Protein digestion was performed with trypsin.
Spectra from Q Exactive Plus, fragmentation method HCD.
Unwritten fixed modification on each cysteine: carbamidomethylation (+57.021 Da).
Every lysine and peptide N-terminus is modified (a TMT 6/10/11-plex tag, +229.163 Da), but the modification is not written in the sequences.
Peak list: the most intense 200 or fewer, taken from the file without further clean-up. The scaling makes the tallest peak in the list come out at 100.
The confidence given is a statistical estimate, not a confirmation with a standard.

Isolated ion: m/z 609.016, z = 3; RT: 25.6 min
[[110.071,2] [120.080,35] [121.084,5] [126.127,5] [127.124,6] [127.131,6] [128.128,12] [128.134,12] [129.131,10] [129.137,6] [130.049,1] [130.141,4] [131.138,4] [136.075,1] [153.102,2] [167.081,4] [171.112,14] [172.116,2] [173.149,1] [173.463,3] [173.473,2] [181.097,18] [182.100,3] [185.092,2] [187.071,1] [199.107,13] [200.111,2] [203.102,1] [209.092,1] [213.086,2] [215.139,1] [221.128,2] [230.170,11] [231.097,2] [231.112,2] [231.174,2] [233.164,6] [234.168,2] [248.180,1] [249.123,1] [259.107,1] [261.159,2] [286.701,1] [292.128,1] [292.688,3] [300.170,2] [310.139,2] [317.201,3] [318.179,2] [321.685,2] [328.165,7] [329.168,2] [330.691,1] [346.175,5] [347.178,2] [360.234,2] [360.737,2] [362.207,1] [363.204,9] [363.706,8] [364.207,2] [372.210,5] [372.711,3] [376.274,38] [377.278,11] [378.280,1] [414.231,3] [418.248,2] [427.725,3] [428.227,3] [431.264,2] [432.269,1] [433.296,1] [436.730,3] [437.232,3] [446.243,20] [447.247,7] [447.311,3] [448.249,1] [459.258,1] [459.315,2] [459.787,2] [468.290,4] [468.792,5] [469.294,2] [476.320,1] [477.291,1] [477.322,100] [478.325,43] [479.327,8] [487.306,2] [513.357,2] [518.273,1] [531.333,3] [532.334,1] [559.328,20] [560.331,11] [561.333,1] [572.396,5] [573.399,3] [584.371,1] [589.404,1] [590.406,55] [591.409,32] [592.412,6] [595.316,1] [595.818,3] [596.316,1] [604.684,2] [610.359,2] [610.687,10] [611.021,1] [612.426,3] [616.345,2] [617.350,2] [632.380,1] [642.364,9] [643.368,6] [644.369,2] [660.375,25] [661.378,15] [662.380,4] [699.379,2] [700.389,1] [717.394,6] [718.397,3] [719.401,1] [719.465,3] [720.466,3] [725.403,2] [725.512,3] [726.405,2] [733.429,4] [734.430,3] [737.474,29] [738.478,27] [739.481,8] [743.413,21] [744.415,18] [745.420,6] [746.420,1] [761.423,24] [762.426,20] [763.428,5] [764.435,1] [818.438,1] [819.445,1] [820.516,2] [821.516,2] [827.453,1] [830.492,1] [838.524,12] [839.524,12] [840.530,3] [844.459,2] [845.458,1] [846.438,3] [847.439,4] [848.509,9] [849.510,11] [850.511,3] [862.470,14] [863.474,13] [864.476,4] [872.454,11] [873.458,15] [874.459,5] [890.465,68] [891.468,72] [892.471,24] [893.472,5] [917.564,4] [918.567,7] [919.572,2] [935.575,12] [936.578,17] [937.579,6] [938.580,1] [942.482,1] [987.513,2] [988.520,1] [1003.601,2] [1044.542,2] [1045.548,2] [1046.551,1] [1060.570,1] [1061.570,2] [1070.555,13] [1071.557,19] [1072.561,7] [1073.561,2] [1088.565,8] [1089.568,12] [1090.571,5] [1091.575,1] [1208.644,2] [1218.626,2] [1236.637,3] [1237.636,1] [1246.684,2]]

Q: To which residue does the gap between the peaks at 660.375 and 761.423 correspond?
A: The separation is 101.048, consistent with threonine (T) at residue mass 101.048.

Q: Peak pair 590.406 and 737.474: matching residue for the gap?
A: The interval measures 147.068 and matches phenylalanine (F), residue mass 147.068.

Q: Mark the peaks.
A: 376.274 y1 +K, 477.322 y2 +T, 590.406 y3 +L, 737.474 y4 +F, 838.524 y5 +T, 935.575 y6 +P, 468.290 y6++, 317.201 b1 +S, 446.243 b2 +E, 559.328 b3 +L, 660.375 b4 +T, 761.423 b5 +T, 890.465 b6 +E, 987.513 b7 +P, 1088.565 b8 +T, 459.315 y2-H2O, 572.396 y3-H2O, 286.701 y3-H2O++, 719.465 y4-H2O, 360.234 y4-H2O++, 820.516 y5-H2O, 917.564 y6-H2O, 642.364 b4-H2O, 743.413 b5-H2O, 872.454 b6-H2O, 1070.555 b8-H2O, 418.248 a2, 531.333 a3, 632.380 a4, 733.429 a5, 862.470 a6, 1060.570 a8, 171.112 PT-CO internal, 181.097 PT-H2O internal, 185.092 TT-H2O internal, 199.107 PT internal, 203.102 TT internal, 213.086 TE-H2O internal, 215.139 LT internal, 221.128 TF-CO internal, 231.097 TE internal, 231.112 TF-H2O internal, 233.164 FL-CO internal, 249.123 TF internal, 261.159 FL internal, 328.165 PTF-H2O internal, 346.175 PTF internal, 362.207 TFL internal, 459.258 PTFL internal, 120.080 immonium F, 230.170 cleaved tag, 126.127 reporter ion, 127.124 reporter ion, 127.131 reporter ion, 128.128 reporter ion, 128.134 reporter ion, 129.131 reporter ion, 129.137 reporter ion, 130.141 reporter ion, 131.138 reporter ion, 121.084 immonium F isotope, 172.116 PT-CO internal isotope, 182.100 PT-H2O internal isotope, 200.111 PT internal isotope, 231.174 cleaved tag isotope, 234.168 FL-CO internal isotope, 329.168 PTF-H2O internal isotope, 347.178 PTF internal isotope, 377.278 y1 isotope, 378.280 y1 2nd isotope, 447.247 b2 isotope, 448.249 b2 2nd isotope, 478.325 y2 isotope, 479.327 y2 2nd isotope, 532.334 a3 isotope, 560.331 b3 isotope, 561.333 b3 2nd isotope, 573.399 y3-H2O isotope, 591.409 y3 isotope, 592.412 y3 2nd isotope, 643.368 b4-H2O isotope, 644.369 b4-H2O 2nd isotope, 661.378 b4 isotope, 662.380 b4 2nd isotope, 734.430 a5 isotope, 738.478 y4 isotope, 739.481 y4 2nd isotope, 744.415 b5-H2O isotope, 745.420 b5-H2O 2nd isotope, 746.420 b5-H2O 3rd isotope, 762.426 b5 isotope, 763.428 b5 2nd isotope, 764.435 b5 3rd isotope, 839.524 y5 isotope, 840.530 y5 2nd isotope, 863.474 a6 isotope, 864.476 a6 2nd isotope, 891.468 b6 isotope, 892.471 b6 2nd isotope, 893.472 b6 3rd isotope, 988.520 b7 isotope

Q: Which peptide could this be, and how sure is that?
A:
#1 SELTTEPTFLTK [99%]

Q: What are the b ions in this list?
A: b1, b2, b3, b4, b5, b6, b7 and b8.

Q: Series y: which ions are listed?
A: y1, y2, y3, y4, y5 and y6.

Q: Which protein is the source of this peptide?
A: Trehalase (CTHT_0056580, G0SCB0, Chaetomium thermophilum), residues 108 to 119.

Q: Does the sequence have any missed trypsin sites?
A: No, none.